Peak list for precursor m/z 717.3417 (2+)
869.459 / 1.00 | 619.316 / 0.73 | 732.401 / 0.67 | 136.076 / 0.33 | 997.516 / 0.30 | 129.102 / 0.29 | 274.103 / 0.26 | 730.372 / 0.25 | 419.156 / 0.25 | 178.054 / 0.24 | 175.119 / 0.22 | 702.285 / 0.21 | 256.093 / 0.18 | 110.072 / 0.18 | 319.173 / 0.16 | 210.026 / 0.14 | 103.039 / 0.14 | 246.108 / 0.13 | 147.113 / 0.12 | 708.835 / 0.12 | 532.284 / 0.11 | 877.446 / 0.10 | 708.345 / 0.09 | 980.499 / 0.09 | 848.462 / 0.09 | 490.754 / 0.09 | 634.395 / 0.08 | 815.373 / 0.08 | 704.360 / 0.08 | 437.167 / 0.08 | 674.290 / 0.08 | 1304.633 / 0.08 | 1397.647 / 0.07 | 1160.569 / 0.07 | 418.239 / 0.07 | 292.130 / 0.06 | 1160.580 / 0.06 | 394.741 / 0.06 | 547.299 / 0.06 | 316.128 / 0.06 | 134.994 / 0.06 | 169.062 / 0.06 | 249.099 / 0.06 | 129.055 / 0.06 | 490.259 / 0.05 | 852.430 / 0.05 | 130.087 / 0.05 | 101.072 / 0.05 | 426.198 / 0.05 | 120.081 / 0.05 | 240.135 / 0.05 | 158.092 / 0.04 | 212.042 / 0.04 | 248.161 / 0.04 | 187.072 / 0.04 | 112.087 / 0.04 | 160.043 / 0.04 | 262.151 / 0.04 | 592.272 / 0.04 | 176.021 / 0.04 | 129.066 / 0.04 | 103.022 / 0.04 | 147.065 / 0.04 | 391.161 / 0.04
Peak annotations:
m/z 175.119: y1
m/z 262.151: y2
m/z 319.173: y3
m/z 418.239: y4
m/z 532.284: y5
m/z 619.316: y6
m/z 732.401: y7
m/z 869.459: y8
m/z 997.516: y9
m/z 1160.580: y10
m/z 1304.633: y12
m/z 187.072: b2
m/z 274.103: b3
m/z 437.167: b4
m/z 702.285: b6
m/z 815.373: b7
m/z 158.092: y1-17
m/z 852.430: y8-17
m/z 980.499: y9-17
m/z 490.259: y9-18^2
m/z 490.754: y9-17^2
m/z 169.062: b2-18
m/z 256.093: b3-18
m/z 419.156: b4-18
m/z 246.108: a3
m/z 674.290: a6
m/z 708.835: prec-17^2
m/z 292.130: int YQ
m/z 101.072: Q immonium
m/z 110.072: H immonium
m/z 112.087: R-17 immonium
m/z 136.076: Y immonium
Putative peptide: (ac)-SGSYQHLSNVGSR - 0.99
Theoretical neutral mass: 1432.6695 Da
Precursor error: -0.5 ppm
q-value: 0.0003
Protein's organism: Saccharomyces cerevisiae

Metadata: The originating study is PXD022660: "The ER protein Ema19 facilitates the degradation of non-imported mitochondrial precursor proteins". The study covers Chlamydomonas reinhardtii and Saccharomyces cerevisiae. The study asks how the ER membrane protein Ema19 affects the fate of mitochondrial precursor proteins that fail to be imported in yeast. The sample: material: cell lysate; medium: full medium with 2% glucose; extract: GFP-Trap co-immunoprecipitation, on-bead tryptic digest. Protease: trypsin. MS instrument: Q Exactive HF. Charge deconvolution was applied to those fragments whose charge was readable.